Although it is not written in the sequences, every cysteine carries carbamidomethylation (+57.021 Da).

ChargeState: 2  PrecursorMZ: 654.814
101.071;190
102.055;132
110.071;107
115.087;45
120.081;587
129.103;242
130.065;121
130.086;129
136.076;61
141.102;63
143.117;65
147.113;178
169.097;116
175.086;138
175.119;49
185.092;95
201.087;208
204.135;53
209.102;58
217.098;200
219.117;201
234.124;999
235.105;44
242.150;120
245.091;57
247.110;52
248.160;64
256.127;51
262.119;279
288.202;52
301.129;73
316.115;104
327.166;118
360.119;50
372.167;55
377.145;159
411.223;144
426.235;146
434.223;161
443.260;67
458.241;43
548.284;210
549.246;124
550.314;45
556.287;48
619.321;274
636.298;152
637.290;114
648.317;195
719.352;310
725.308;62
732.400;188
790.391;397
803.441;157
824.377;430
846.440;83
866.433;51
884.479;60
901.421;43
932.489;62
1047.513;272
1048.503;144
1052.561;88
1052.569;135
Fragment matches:
y1+ +K 147.113
y2+ +T 248.160
y3+ +Y 411.223
y4+ +H 548.284
y5+ +A 619.321
y6+ +I 732.400
y7+ +A 803.441
y8+ +E 932.489
y9+ +D 1047.513
b2+ +NF 262.119
b3+ +D 377.145
y1-H2O+ 129.103
y1-NH3+ 130.086
b2-NH3+ 245.091
b3-NH3+ 360.119
a2+ 234.124
EA internal 201.087
AH internal 209.102
HY internal 301.129
DEA internal 316.115
AHY internal 372.167
immonium E 102.055
immonium H 110.071
immonium F 120.081
immonium Y 136.076
Suggested sequence: NFDEAIAHYTK (confident)
Mods: none; Formula: C59H85N15O19; Theoretical neutral mass: 1307.6146 Da; Matched intensity: 51%; Bonds covered: 9 of 10; Protein: STI1 domain-containing protein (BJF96_g9530, A0A2J8DBF0); Species: Verticillium dahliae

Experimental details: The sample comes from Verticillium dahliae JR2. Conditions of this sample: strain: JR2; material: mycelium; medium: simulated xylem medium; time: 2 days; extract: GFP pull-down eluate. Peptides were produced with trypsin as the protease. Which instrument? Q Exactive HF. Multiply charged fragments may be listed at their singly charged m/z, since the data were charge-deconvoluted.